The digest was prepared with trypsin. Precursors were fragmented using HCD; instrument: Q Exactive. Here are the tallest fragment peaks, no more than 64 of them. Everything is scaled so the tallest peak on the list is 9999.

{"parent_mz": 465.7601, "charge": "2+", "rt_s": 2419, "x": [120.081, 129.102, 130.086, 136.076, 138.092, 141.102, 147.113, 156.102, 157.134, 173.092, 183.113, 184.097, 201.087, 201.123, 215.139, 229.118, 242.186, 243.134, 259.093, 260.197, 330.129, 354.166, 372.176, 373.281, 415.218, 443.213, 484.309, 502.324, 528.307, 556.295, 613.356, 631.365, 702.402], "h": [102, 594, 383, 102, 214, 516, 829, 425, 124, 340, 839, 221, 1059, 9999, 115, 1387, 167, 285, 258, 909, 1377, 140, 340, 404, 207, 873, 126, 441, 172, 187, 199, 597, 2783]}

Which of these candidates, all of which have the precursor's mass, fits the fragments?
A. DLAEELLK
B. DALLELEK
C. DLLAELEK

A: DLAEELLK.

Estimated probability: 99%
Labelled peaks:
a2	201.123
y6	702.402
b2	229.118
int(AEE)	330.129
int(AE)	201.087
y2	260.197
int(LAEE)	443.213
y1	147.113
y5	631.365
y1-18	129.102
y4	502.324
y3	373.281
y1-17	130.086
int(AE-28)	173.092
int(EEL)	372.176
int(EL)	243.134
int(EE)	259.093
y5-18	613.356
y2-18	242.186
int(EEL-18)	354.166
y4-18	484.309
int(EL-28)	215.139